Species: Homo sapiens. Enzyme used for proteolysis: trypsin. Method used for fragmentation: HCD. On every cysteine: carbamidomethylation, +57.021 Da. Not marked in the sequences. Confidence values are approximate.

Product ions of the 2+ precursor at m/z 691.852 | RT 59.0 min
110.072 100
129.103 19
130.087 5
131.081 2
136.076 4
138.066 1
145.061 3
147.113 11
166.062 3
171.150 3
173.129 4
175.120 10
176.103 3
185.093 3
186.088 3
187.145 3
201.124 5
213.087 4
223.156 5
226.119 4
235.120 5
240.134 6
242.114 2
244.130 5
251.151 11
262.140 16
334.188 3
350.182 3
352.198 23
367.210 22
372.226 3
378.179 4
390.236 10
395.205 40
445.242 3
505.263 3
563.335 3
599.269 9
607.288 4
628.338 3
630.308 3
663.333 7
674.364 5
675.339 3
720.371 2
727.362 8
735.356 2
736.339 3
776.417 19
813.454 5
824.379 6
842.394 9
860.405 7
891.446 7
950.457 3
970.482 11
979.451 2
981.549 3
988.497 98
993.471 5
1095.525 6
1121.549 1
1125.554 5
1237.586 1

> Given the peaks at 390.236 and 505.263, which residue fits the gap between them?
The match is aspartate (D): gap 115.027, residue mass 115.027.

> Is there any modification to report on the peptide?
Yes. To be listed: carbamylation on the N-terminus.

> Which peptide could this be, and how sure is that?
1. (+43.01)-TLHPDLGTDKDK (0.99)

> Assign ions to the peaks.
147.113 is y1 | 262.140 is y2 | 390.236 is y3 | 505.263 is y4 | 663.333 is y6 | 776.417 is y7 | 891.446 is y8 | 988.497 is y9 | 1125.554 is y10 | 145.061 is b1 | 395.205 is b3 | 607.288 is b5 | 720.371 is b6 | 993.471 is b9 | 129.103 is y1-18 | 130.087 is y1-17 | 244.130 is y2-18 | 372.226 is y3-18 | 970.482 is y9-18 | 240.134 is b2-18 | 367.210 is a3 | 185.093 is internal PD-28 | 213.087 is internal PD | 223.156 is internal LH-28 | 235.120 is internal HP | 251.151 is internal LH | 599.269 is internal PDLGTD | 110.072 is H immonium

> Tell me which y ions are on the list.
y1, y2, y3, y4, y6, y7, y8, y9 and y10.

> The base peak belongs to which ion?
The signal at m/z 110.072 is annotated H immonium: the immonium ion of histidine.

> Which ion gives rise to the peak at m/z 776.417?
What appears at m/z 776.417 is y7, namely the last 7 residues (LGTDKDK), charge 1+.

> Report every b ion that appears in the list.
b1, b3, b5, b6 and b9.